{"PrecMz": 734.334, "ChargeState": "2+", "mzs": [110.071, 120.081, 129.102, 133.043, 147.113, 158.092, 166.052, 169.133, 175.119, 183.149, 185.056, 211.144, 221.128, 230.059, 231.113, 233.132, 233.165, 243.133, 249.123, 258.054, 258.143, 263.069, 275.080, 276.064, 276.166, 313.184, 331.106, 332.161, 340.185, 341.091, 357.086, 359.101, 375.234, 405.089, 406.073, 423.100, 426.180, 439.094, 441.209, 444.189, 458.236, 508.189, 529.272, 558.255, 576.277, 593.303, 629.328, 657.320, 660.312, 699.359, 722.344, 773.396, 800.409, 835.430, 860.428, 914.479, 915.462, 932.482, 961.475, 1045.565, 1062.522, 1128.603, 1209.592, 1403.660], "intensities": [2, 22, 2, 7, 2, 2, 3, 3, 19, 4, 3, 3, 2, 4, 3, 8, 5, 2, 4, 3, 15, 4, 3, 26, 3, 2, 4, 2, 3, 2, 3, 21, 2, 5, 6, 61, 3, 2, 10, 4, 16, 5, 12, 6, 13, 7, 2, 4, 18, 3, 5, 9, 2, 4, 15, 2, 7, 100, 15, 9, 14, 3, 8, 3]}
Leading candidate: C(cam)DM(ox)IPIEW(diox)VTR
Posterior probability: 0.90
PTMs: carbamidomethylation on C1, oxidation on M3 and dioxidation on W8 | Explained intensity: 60% | Precursor neutral mass: 1466.653 Da | Residues the ladder does not order: C1-D2
Ion assignments:
a1 133.043
y1-NH3 158.092
y1 175.119
IP-CO internal 183.149
IP internal 211.144
IE internal 243.133
b2-H2O 258.054
DM(ox) internal 263.069
b2 276.064
y2 276.166
PIE internal 340.185
b3-CH4SO 359.101
y3 375.234
b3-H2O 405.089
b3 423.100
y7-NH3++ 458.236
PIEW(diox) internal 558.255
y4-NH3 576.277
y4 593.303
PIEW(diox)V internal 657.320
y5 722.344
y6 835.430
y7-H2O 914.479
y7-NH3 915.462
y7 932.482
y8 1045.565
y9-CH4SO 1128.603

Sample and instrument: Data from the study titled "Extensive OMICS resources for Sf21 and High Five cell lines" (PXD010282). The study covers Spodoptera frugiperda and Trichoplusia ni. Experimental condition: strain: Sf21; material: cells; extract: tryptic peptides, high pH reversed-phase prefractionated; method: MaxQuant Andromeda peak list, HCD FTMS. The enzyme used for digestion was trypsin. Note that fragments of known charge are reported as if singly charged.